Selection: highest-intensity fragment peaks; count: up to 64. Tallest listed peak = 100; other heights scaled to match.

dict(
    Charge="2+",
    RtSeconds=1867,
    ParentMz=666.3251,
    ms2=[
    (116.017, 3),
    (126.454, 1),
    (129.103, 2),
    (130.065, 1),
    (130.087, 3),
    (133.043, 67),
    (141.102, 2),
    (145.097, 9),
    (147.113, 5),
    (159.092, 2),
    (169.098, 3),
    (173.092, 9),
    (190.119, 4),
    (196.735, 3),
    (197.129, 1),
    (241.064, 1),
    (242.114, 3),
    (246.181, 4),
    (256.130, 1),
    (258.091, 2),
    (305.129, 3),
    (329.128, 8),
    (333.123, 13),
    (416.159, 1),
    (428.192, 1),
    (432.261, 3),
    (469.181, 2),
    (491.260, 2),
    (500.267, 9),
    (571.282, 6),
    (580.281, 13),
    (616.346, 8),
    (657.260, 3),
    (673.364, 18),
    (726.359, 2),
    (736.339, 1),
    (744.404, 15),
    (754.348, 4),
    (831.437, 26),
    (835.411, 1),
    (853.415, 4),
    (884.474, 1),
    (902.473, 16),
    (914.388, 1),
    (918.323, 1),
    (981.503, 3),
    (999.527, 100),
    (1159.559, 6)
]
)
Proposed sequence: TAC(cam)PASAGPSWVK
Probability: 99%
Could also be: none
Modifications: carbamidomethylation on C3
Elemental formula: C58H90N16O18S
Error: +1.3 ppm
Explained intensity: 90%
Cleavages seen: 10 of 12
Source protein: Kynurenine formamidase (SMACR_06785, A0A8S8ZPL0)
Protein positions: 316-328
Order taken from the database: T1-A2, P9-S10
Assignments: y1 (147.113), y2 (246.181), y3 (432.261), y5 (616.346), y6 (673.364), y7 (744.404), y8 (831.437), y9 (902.473), y10 (999.527), y10++ (500.267), y11 (1159.559), y11++ (580.281), b2 (173.092), b3 (333.123), y1-H2O (129.103), y1-NH3 (130.087), y10-H2O++ (491.260), y11-H2O++ (571.282), a2 (145.097), a3 (305.129), internal-PA-CO (141.102), internal-PA (169.098), internal-GPS (242.114), internal-PAS (256.130), internal-C(cam)P (258.091), internal-AC(cam)P (329.128), internal-C(cam)PAS (416.159), internal-GPSW (428.192), imm C(cam) (133.043), imm W (159.092)

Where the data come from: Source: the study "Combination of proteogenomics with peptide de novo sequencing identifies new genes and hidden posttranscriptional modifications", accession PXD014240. Organism(s): Sordaria macrospora. Sample details: strain: R19027 (wild type); genotype: wild type; genome: PRJNA391581; material: mycelium; time: 7 days; medium: BMM liquid medium; method: trypsin digestion, pH 8. The peptides result from digestion with trypsin.